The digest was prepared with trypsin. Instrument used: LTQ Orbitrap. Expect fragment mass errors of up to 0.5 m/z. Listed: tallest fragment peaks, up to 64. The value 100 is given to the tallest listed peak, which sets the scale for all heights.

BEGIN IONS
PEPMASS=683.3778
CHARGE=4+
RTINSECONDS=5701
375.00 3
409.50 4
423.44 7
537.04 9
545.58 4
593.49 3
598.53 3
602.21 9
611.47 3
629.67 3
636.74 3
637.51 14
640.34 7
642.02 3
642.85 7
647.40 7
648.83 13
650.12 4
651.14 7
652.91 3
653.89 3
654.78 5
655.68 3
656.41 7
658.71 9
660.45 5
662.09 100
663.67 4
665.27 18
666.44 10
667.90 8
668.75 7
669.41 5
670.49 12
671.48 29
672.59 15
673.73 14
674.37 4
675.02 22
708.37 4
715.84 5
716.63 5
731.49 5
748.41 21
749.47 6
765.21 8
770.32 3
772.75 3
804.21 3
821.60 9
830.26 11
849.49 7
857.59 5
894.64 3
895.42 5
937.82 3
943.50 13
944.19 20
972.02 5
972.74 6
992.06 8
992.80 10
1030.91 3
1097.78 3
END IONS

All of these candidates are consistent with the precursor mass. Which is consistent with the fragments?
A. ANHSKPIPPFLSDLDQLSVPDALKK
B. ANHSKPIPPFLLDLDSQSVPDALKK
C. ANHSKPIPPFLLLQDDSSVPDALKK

B; ANHSKPIPPFLLDLDSQSVPDALKK. The number of matched b and y ions is 21 for A, 27 for B and 23 for C.

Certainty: very high, 99%
Peak identities: y10++ (537.04), b11++ (602.21), b12++ (658.71), y18+++ (662.09), y6+ (671.48), y6+ isotope (672.59), y13++ (708.37), b7+ (748.41), b7+ isotope (749.47), y14++ (765.21), b15++ (830.26), y8+ (857.59), y17++ (943.50), y18++ (992.06)